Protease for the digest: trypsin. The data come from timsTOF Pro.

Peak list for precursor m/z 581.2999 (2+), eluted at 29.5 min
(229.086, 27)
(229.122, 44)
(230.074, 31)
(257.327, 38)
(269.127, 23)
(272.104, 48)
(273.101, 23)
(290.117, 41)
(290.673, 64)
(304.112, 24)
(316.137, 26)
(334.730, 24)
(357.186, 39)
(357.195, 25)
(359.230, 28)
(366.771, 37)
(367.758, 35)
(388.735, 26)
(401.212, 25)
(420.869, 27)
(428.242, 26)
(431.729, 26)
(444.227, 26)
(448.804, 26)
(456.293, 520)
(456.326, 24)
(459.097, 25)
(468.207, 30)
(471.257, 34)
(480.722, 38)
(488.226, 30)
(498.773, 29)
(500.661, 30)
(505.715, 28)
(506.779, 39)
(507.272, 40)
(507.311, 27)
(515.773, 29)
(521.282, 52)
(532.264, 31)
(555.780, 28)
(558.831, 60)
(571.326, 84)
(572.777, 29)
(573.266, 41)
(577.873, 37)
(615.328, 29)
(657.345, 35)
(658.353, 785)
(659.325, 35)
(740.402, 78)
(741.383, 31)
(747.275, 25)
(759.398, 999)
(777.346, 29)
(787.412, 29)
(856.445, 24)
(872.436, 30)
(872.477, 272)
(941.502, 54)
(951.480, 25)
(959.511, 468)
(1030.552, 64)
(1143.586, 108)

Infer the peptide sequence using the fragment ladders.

The precursor ion at m/z 581.2999 carries charge 2+, so its neutral mass is 1160.585 Da.

Take water plus a proton (19.018) as the start and read the y series from the C-terminus:
y? 456.293: +437.275 = residues left unassigned
y? 571.326: +115.033 = D
y? 658.353: +87.027 = S
y? 759.398: +101.045 = T
y? 872.477: +113.079 = L/I
y? 959.511: +87.034 = S
y? 1030.552: +71.041 = A
Step from the final y ion to the whole peptide (MH+): 131.04 = M

Combined: MASLTSD<gap 437.275>. These steps give only the mass of each gap. L is written for L/I.

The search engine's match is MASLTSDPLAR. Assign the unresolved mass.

Gap 437.275 -> PLAR (437.275)
The peptide's calculated mass is 1160.586 Da.

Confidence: 0.99
Fragment assignments:
m/z 272.104: b3-H2O
m/z 290.117: b3
m/z 304.112: int. TSD
m/z 456.293: y4
m/z 471.257: y9-H2O(2+)
m/z 506.779: y10-H2O(2+)
m/z 507.272: y10-NH3(2+)
m/z 515.773: y10(2+)
m/z 571.326: y5
m/z 573.266: b6-H2O
m/z 658.353: y6
m/z 741.383: y7-H2O
m/z 759.398: y7
m/z 872.477: y8
m/z 941.502: y9-H2O
m/z 959.511: y9
m/z 1030.552: y10